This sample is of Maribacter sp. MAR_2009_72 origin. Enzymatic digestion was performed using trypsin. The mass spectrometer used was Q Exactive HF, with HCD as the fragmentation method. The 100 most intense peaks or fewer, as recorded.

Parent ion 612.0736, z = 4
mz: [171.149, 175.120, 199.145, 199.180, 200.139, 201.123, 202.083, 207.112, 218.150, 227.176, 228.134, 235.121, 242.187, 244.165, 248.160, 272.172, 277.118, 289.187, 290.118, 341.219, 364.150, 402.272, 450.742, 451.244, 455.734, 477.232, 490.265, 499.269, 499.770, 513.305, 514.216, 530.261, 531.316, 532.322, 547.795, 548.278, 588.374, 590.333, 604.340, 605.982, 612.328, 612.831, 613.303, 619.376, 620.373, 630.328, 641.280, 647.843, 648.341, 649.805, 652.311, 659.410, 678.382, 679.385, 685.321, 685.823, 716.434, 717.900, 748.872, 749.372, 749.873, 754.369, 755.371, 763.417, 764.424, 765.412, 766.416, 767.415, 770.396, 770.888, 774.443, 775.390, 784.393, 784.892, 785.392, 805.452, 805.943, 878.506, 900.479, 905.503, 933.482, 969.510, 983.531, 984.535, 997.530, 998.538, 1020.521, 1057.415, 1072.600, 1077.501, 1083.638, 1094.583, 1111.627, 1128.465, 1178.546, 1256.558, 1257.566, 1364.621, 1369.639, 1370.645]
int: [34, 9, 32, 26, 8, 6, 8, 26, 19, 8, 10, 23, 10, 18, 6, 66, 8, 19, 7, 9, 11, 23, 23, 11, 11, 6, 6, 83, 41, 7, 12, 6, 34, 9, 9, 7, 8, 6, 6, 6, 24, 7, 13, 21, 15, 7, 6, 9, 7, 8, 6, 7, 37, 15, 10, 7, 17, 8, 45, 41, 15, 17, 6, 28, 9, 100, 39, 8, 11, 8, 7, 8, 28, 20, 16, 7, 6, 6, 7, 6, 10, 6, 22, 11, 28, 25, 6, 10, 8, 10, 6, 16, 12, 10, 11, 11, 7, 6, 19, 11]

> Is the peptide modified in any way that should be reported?
Negative.

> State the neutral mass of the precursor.
2444.265 Da. Working: subtract the proton mass 1.00728 from the m/z, then multiply by 4.

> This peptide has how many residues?
23 residues in total.

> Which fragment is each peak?
y2 +AK: 218.150
y3 +A: 289.187
y4 +L: 402.272
y5 +E: 531.316
y6 +F: 678.382
y7 +S: 765.412
y8 +L: 878.506
b2 +VV: 199.145
b9: 983.531
b11++ +PV: 590.333
b12++ +D: 647.843
b14++ +SD: 748.872
b15++ +A: 784.393
y2-H2O: 200.139
y2-NH3: 201.123
y5-H2O: 513.305
b15-H2O++: 775.390
a2: 171.149
internal-SFE: 364.150
internal-LSFE: 477.232
internal-PVDSD: 514.216
y5 13C: 532.322
b12++ 13C: 648.341
y6 13C: 679.385
b14++ 13C: 749.372
b14++ 13C2: 749.873
y7 13C: 766.416
y7 13C2: 767.415
b15++ 13C: 784.892
b15++ 13C2: 785.392
b9 13C: 984.535

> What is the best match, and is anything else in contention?
VVLKDGSFHPVDSDALSFELAAK
Reliability: 99%

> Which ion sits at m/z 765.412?
m/z 765.412 corresponds to y7, i.e. the last 7 residues (SFELAAK), charge 1+.